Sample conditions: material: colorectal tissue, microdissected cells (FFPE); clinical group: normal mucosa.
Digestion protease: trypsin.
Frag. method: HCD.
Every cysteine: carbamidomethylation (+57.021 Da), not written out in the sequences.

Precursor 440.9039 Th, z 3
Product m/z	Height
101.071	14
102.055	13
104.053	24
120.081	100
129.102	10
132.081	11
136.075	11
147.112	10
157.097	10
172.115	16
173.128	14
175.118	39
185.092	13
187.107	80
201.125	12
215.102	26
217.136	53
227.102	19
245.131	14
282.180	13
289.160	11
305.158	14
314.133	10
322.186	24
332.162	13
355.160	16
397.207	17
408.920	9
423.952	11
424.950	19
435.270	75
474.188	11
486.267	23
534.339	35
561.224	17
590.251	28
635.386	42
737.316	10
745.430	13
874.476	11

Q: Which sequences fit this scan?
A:
1. MLSPEQTVIFR: near certain

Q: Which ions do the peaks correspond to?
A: 101.07 [immonium Q] | 102.06 [immonium E] | 104.05 [immonium M] | 120.08 [immonium F] | 157.10 [int SP-CO] | 173.13 [int LS-CO] | 175.12 [y1] | 185.09 [int SP] | 201.13 [int LS] | 217.14 [a2] | 227.10 [int PE] | 245.13 [b2] | 305.16 [y2-NH3] | 314.13 [int SPE] | 322.19 [y2] | 332.16 [b3] | 355.16 [int PEQ] | 435.27 [y3] | 486.27 [y8-H2O++] | 534.34 [y4] | 635.39 [y5] | 745.43 [y6-H2O] | 874.48 [y7-H2O]

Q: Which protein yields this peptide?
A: von Willebrand factor A domain-containing protein 5A (VWA5A, O00534), residues 483 to 493.

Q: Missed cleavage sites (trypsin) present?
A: No missed sites.